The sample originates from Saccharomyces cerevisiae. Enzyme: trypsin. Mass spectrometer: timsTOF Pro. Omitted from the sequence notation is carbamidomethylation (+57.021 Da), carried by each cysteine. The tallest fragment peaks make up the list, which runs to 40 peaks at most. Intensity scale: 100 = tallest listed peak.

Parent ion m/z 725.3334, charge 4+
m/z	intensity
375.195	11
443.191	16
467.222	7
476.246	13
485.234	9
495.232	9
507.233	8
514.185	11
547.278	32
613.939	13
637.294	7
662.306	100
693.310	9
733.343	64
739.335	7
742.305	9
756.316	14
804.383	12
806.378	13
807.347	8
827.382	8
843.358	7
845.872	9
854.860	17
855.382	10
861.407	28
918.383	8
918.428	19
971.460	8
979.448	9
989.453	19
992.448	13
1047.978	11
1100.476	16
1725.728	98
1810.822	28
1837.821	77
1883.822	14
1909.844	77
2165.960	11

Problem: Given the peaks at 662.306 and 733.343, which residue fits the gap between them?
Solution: The observed gap, 71.037, agrees with the residue mass of alanine (A), 71.037.

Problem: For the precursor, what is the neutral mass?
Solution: From (m/z − 1.00728) × 4 we get 2897.304 Da.

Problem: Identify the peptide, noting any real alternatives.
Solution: LESHSSDVSASASDHTNIAAGGAADATNNK
Confidence: 0.99

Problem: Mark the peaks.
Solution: 375.195 (y3), 467.222 (b4), 476.246 (y4), 495.232 (y11²⁺), 507.233 (b10²⁺), 547.278 (y5), 637.294 (b19³⁺), 662.306 (y6), 733.343 (y7), 756.316 (b7), 804.383 (y8), 827.382 (a8), 854.860 (b17-NH3²⁺), 855.382 (b8), 861.407 (y9), 918.428 (y10), 971.460 (y11-H2O), 989.453 (y11), 1047.978 (b22²⁺), 1100.476 (b11), 1725.728 (b17), 1909.844 (b19), 2165.960 (b23)

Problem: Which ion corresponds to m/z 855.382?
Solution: m/z: 855.382 | Ion: b8 | Description: the first 8 residues (LESHSSDV), charge 1+

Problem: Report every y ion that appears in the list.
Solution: y3, y4, y5, y6, y7, y8, y9, y10 and y11.

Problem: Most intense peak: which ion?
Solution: The peak at m/z 662.306 is the ion y6, which here means the last 6 residues (DATNNK), charge 1+.